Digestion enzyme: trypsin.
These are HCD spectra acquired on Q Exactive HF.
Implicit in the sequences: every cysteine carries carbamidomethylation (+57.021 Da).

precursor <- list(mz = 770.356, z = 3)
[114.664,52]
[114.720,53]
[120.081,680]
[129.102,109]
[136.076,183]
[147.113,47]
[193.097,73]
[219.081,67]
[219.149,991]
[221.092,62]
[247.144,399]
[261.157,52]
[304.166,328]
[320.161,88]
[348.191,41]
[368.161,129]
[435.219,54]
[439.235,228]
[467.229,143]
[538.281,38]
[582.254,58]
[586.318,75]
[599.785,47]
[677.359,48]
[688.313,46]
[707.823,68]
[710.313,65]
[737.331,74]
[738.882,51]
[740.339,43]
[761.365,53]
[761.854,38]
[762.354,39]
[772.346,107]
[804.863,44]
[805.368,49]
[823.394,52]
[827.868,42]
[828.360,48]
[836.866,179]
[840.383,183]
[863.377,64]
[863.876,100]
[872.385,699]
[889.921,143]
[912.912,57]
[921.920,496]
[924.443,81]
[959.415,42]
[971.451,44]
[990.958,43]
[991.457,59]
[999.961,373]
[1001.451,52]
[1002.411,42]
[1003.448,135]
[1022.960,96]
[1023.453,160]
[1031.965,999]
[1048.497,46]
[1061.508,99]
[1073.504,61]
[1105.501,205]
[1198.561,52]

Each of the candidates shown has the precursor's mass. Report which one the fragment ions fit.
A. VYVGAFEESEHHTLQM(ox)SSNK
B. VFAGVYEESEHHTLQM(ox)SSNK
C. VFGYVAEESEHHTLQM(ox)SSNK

Choose C, VFGYVAEESEHHTLQM(ox)SSNK. Matching b and y ions: 15 for A, 17 for B and 22 for C.

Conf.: secure
Annotation: [(147.11, "y1"), (261.16, "y2"), (348.19, "y3"), (435.22, "y4"), (582.25, "y5"), (710.31, "y6"), (823.39, "y7"), (924.44, "y8"), (1061.51, "y9"), (1198.56, "y10"), (599.79, "y10^2+"), (707.82, "y12^2+"), (772.35, "y13^2+"), (836.87, "y14^2+"), (872.39, "y15^2+"), (921.92, "y16^2+"), (1003.45, "y17^2+"), (1031.97, "y18^2+"), (688.31, "y18^3+"), (1105.50, "y19^2+"), (737.33, "y19^3+"), (247.14, "b2"), (304.17, "b3"), (467.23, "b4"), (129.10, "y1-H2O"), (804.86, "y14-CH4SO^2+"), (827.87, "y14-H2O^2+"), (828.36, "y14-NH3^2+"), (840.38, "y15-CH4SO^2+"), (863.38, "y15-H2O^2+"), (863.88, "y15-NH3^2+"), (889.92, "y16-CH4SO^2+"), (912.91, "y16-H2O^2+"), (971.45, "y17-CH4SO^2+"), (999.96, "y18-CH4SO^2+"), (1022.96, "y18-H2O^2+"), (1023.45, "y18-NH3^2+"), (219.15, "a2"), (439.24, "a4"), (193.10, "internal GY-CO"), (221.09, "internal GY"), (320.16, "internal GYV"), (368.16, "internal FGY"), (120.08, "imm(F)"), (136.08, "imm(Y)"), (805.37, "y14-CH4SO^2+ iso1")]